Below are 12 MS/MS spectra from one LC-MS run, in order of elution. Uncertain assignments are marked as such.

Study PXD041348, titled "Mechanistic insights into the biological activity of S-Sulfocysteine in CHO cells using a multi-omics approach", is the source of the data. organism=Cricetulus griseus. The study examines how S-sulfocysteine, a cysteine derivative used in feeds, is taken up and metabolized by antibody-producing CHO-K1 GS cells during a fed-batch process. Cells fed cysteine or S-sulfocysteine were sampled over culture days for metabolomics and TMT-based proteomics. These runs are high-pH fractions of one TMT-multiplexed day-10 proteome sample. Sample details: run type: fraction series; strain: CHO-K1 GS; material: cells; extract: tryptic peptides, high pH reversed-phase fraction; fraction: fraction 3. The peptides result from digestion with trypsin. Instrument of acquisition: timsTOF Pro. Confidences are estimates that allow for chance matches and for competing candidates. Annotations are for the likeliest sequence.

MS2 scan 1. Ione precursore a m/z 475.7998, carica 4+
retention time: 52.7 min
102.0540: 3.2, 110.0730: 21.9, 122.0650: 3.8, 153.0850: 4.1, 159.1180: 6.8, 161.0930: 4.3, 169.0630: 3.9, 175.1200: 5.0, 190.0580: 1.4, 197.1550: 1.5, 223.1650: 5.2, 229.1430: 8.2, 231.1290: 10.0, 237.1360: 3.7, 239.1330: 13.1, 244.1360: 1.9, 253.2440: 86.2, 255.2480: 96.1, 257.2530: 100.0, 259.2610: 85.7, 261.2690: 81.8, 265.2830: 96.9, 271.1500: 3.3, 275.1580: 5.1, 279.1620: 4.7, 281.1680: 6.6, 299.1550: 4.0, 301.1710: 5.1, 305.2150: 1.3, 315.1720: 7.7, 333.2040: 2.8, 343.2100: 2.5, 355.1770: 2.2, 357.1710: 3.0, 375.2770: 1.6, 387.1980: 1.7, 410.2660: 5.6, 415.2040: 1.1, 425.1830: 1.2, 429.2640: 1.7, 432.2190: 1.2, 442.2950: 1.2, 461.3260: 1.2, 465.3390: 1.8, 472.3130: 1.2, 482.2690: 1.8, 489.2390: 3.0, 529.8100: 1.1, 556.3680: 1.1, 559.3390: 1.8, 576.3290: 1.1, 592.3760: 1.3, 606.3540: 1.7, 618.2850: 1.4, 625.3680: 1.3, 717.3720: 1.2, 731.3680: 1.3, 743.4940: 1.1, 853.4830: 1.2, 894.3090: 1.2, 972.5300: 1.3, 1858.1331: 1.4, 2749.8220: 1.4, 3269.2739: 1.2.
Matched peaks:
175.1200  y1
432.2190  y4
489.2390  y5
618.2850  y6
731.3680  y7
102.0540  E immonium
305.2150  cleaved tag
Peptide: [TMTpro]-K[TMTpro]K[TMTpro]LEGGAER (prob. 90%)
Intensity explained: 2%; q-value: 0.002; From protein: H1.10 linker histone (LOC113836998, A0A8C2M9P6)

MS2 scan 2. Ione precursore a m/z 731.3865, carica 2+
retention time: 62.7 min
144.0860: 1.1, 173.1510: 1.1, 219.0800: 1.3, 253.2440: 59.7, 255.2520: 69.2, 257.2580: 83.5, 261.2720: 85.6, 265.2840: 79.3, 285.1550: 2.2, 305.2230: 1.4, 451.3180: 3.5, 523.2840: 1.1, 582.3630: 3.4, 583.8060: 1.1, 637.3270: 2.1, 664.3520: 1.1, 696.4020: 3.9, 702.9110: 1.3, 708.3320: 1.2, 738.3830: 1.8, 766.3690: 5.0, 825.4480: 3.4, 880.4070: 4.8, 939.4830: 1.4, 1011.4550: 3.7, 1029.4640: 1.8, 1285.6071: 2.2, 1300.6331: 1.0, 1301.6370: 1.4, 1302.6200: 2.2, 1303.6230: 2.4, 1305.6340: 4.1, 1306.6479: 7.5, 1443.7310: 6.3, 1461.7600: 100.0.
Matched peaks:
451.3180  y1
582.3630  y2
696.4020  y3
825.4480  y4
939.4830  y5
523.2840  b2
637.3270  b3
766.3690  b4
880.4070  b5
1011.4550  b6
1461.7600  precursor
Peptide: [TMTpro]-SMNENMK[TMTpro] (prob. 90%)
Intensity explained: 24%; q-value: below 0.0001

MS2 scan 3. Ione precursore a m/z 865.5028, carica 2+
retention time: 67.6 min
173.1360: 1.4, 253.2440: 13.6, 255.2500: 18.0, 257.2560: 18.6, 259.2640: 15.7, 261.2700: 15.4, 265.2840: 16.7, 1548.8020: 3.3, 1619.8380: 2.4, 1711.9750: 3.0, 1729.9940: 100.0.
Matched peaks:
1729.9940  precursor
Peptide: [TMTpro]-SLTGQASSATAK[TMTpro] (prob. 60%)

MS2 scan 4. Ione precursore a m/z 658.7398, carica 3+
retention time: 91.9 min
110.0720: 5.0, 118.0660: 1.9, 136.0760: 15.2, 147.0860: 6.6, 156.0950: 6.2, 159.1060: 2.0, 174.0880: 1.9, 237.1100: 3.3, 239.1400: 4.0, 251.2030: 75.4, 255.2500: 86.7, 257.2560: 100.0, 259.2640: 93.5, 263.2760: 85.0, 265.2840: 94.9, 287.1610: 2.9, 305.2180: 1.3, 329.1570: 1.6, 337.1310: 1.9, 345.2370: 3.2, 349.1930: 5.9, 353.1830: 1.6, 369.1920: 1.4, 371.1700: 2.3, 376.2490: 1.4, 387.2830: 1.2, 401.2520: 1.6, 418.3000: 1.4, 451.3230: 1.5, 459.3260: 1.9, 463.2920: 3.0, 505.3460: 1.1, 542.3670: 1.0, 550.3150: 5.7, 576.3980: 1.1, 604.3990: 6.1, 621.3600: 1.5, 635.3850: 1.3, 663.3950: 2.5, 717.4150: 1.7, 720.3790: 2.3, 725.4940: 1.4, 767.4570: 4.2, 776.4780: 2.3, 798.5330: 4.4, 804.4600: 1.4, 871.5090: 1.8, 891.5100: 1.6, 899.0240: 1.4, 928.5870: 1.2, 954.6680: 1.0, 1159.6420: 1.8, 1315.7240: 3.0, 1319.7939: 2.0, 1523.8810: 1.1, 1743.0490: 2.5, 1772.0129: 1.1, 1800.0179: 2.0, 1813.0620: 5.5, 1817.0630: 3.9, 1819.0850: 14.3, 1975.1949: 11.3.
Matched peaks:
451.3230  y1
954.6680  y3
376.2490  b1
463.2920  b2
550.3150  b3
663.3950  b4
776.4780  b5
891.5100  b6
1523.8810  b9
Peptide: [TMTpro]-ASSLIDEAK[TMTpro]K[TMTpro] (prob. 90%)
Intensity explained: 3%; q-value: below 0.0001

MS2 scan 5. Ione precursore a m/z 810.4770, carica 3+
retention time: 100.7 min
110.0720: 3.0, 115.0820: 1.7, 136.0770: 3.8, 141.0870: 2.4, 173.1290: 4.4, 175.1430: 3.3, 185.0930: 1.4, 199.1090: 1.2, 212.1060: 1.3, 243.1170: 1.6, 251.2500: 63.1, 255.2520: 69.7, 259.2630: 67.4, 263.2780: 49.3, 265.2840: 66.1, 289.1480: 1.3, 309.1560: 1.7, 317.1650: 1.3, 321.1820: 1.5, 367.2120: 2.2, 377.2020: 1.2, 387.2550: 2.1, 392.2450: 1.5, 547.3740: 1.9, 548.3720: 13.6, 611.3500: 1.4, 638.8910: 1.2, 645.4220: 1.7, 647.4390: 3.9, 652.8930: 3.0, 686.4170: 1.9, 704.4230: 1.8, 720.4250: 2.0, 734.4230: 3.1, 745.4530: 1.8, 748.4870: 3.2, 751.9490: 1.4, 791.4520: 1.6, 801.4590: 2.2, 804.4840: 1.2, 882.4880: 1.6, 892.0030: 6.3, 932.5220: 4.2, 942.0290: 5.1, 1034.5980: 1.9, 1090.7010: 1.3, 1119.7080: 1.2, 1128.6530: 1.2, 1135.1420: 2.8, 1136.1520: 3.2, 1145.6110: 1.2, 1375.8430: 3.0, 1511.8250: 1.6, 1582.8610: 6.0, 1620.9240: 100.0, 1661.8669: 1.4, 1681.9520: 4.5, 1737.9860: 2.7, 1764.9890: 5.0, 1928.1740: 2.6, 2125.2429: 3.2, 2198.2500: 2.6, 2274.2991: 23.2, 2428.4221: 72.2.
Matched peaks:
548.3720  y2
647.4390  y3
748.4870  y4
1034.5980  y13 2+
686.4170  b4
652.8930  b7 2+
734.4230  b8 2+
1582.8610  b9
1681.9520  b10
892.0030  b11 2+
1764.9890  b11-H2O
932.5220  b12-H2O 2+
136.0770  Y immonium
Peptide: [TMTpro]-GPNIK[TMTpro]GEYDVTVPK[TMTpro] (prob. 90%)
Intensity explained: 9%; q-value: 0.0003

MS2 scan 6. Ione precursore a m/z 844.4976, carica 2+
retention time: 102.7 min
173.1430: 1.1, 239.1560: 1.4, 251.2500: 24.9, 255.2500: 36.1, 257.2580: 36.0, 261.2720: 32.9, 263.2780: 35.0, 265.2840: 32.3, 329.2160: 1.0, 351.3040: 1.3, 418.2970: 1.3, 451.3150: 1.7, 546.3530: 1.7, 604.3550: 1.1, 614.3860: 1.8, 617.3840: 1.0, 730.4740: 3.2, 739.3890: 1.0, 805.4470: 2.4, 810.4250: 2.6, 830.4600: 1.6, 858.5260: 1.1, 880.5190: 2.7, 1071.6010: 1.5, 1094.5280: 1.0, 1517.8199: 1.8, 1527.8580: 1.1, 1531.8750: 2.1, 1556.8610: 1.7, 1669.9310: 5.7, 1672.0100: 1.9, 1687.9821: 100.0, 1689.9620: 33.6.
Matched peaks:
451.3150  y1
614.3860  y2
830.4600  y4
1071.6010  y6
418.2970  b1
546.3530  b2
617.3840  b3
730.4740  b4
858.5260  b5
1687.9821  precursor
Peptide: [TMTpro]-LQALQTDYK[TMTpro] (prob. 90%)
Intensity explained: 31%; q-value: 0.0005

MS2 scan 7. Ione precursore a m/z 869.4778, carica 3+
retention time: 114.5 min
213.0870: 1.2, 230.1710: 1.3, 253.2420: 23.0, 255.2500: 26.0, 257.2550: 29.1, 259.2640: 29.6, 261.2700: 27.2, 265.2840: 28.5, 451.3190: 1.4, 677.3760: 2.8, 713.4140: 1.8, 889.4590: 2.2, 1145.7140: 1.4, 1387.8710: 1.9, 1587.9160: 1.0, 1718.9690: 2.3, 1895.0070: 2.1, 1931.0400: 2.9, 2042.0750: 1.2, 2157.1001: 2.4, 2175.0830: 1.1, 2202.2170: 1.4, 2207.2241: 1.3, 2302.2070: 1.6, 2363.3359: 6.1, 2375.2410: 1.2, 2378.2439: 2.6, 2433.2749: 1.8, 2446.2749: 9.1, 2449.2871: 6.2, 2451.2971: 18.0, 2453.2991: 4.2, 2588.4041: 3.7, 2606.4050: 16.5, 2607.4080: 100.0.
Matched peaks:
451.3190  y1
713.4140  y3
1145.7140  y4
1587.9160  y8
1718.9690  y9
677.3760  b3
Peptide: [Acetyl]-SDK[TMTpro]PNMAEIEK[TMTpro]FDK[TMTpro] (prob. 90%)
Intensity explained: 3%; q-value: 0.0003; From protein: Thymosin beta (LOC118239413, A0A9J7K297)

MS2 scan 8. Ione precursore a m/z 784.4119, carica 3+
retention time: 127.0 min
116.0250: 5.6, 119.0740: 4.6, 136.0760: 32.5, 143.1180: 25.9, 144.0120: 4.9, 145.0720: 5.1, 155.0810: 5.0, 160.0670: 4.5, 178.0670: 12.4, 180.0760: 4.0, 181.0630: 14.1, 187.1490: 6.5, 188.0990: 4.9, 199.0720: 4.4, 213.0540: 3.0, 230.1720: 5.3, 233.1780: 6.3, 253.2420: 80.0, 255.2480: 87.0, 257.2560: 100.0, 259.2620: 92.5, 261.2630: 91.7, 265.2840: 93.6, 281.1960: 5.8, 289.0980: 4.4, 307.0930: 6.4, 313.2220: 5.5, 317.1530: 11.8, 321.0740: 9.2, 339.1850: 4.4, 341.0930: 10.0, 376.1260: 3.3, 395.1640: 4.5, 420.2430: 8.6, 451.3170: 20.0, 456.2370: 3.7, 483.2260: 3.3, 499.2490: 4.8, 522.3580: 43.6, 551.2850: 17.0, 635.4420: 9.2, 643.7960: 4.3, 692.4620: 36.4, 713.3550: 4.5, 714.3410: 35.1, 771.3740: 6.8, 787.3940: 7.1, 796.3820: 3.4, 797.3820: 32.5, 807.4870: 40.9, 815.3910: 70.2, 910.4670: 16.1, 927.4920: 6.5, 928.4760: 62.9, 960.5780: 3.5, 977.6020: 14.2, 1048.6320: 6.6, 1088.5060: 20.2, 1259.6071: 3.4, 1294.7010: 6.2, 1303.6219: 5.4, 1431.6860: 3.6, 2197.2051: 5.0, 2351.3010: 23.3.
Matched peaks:
451.3170  y1
522.3580  y2
635.4420  y3
692.4620  y4
807.4870  y5
977.6020  y7
1048.6320  y8
420.2430  b1
551.2850  b2
714.3410  b3
815.3910  b4
928.4760  b5
1088.5060  b6
960.5780  y7-NH3
797.3820  b4-H2O
910.4670  b5-H2O
787.3940  a4
376.1260  C[Carbamidomethyl]QS internal
136.0760  Y immonium
Peptide: [TMTpro]-DMYTIC[Carbamidomethyl]QSAGLDGLAK[TMTpro] (prob. 99%)
Intensity explained: 37%; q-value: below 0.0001; From protein: Transcription elongation factor SPT6 (Supt6h, G3IGH6)

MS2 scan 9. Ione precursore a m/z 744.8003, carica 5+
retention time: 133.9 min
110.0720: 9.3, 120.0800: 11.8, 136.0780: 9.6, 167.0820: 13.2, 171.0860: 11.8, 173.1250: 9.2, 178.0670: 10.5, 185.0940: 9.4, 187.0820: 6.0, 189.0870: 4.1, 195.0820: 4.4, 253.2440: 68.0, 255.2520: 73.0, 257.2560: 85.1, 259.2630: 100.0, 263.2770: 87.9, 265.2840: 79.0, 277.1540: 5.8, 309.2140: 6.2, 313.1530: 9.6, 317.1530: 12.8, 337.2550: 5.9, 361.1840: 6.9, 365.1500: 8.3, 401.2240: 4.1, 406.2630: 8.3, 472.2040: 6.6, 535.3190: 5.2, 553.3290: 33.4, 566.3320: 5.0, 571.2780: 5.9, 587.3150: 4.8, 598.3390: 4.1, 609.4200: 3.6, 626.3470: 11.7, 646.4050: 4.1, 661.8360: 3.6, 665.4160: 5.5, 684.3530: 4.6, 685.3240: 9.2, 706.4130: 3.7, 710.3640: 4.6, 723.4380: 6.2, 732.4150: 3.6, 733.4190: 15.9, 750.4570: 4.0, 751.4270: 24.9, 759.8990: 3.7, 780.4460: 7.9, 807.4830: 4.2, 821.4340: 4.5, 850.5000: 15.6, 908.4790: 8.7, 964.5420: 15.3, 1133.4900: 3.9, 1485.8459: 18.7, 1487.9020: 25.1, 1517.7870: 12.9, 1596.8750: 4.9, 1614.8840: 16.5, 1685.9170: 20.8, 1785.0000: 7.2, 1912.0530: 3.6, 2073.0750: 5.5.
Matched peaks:
665.4160  y3
780.4460  y4
1485.8459  y8
1614.8840  y9
1685.9170  y10
1785.0000  y11
2073.0750  y13
406.2630  b1
553.3290  b2
751.4270  b4
850.5000  b5
964.5420  b6
1596.8750  y9-H2O
535.3190  b2-H2O
733.4190  b4-H2O
1517.7870  b12-NH3
723.4380  a4
472.2040  PSTGE internal
120.0800  F immonium
Peptide: [TMTpro]-TFPTVNPSTGEVIC[Carbamidomethyl]QVAEGSK[TMTpro]EDVDK[TMTpro] (prob. 90%)
Intensity explained: 24%; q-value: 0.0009

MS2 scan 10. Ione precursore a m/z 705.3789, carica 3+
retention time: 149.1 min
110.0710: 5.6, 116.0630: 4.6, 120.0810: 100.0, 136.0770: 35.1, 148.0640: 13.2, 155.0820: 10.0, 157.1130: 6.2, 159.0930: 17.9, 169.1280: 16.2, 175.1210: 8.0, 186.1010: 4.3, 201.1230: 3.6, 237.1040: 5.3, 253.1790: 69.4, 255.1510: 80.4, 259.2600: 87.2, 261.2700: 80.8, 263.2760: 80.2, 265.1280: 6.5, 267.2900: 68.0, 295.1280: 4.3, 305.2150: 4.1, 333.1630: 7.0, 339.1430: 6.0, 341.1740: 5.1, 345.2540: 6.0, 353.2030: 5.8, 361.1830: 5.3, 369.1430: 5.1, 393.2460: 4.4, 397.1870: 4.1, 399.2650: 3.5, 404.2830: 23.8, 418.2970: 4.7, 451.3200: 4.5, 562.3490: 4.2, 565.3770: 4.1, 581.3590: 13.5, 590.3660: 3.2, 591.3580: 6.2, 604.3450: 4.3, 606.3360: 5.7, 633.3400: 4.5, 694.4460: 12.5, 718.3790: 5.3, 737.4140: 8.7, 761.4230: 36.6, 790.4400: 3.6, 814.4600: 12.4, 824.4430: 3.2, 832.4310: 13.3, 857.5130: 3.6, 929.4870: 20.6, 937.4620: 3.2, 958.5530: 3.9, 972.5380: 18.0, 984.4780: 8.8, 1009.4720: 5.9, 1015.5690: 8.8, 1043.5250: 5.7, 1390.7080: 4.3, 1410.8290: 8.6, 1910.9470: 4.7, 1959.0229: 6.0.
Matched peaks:
175.1210  y1
606.3360  y5
832.4310  y7
929.4870  y8
1043.5250  y9
581.3590  b2
694.4460  b3
857.5130  b4
972.5380  b5
120.0810  F immonium
136.0770  Y immonium
305.2150  cleaved tag
Peptide: [TMTpro]-YLLYDVNPPEGFNLR (prob. 98%)
Intensity explained: 23%; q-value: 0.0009; From protein: GDP-fucose protein O-fucosyltransferase 2 (Pofut2, A0A8C2MWH8)

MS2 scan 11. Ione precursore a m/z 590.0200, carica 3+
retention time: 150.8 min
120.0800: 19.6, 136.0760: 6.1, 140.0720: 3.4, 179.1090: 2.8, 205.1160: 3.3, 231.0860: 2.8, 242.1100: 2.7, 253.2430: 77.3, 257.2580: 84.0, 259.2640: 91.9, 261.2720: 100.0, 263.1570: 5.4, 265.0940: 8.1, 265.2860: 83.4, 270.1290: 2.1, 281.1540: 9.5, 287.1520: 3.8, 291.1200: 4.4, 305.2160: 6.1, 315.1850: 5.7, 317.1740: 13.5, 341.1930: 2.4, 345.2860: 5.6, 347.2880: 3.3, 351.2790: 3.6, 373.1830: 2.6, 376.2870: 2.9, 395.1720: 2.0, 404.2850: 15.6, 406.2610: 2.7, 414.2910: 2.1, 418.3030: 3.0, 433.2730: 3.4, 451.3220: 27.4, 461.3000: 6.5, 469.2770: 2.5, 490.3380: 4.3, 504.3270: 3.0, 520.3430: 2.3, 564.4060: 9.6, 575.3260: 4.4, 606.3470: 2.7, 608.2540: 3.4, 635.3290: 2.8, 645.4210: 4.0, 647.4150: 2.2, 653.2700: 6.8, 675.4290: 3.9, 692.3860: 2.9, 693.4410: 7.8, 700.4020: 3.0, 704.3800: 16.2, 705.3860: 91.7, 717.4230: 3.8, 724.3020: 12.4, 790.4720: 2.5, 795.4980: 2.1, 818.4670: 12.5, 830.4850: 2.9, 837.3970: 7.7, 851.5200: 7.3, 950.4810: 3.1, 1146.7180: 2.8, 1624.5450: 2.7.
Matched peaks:
451.3220  y1
564.4060  y2
693.4410  y3
851.5200  y5
404.2850  b1
705.3860  b3
818.4670  b4
376.2870  a1
305.2160  cleaved tag
Peptide: [TMTpro]-VWDIVGTELK[TMTpro] (prob. 99%)
Intensity explained: 21%; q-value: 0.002

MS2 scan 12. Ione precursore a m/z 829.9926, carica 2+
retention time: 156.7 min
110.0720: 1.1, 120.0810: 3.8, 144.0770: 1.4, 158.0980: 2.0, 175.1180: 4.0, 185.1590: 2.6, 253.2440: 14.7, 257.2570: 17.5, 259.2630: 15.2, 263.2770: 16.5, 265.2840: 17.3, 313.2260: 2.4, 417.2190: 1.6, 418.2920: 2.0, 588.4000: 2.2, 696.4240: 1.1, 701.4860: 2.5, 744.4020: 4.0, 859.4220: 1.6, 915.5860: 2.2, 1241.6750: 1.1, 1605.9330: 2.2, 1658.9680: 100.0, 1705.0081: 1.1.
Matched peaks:
175.1180  y1
417.2190  y3
744.4020  y6
859.4220  y7
1241.6750  y11
418.2920  b1
588.4000  b3
701.4860  b4
915.5860  b6
1658.9680  precursor
Peptide: [TMTpro]-LVAIVDVIDQNR (prob. 90%)
Intensity explained: 55%; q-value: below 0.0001; From protein: Large ribosomal subunit protein eL14 (Rpl14, A0A8C2L675)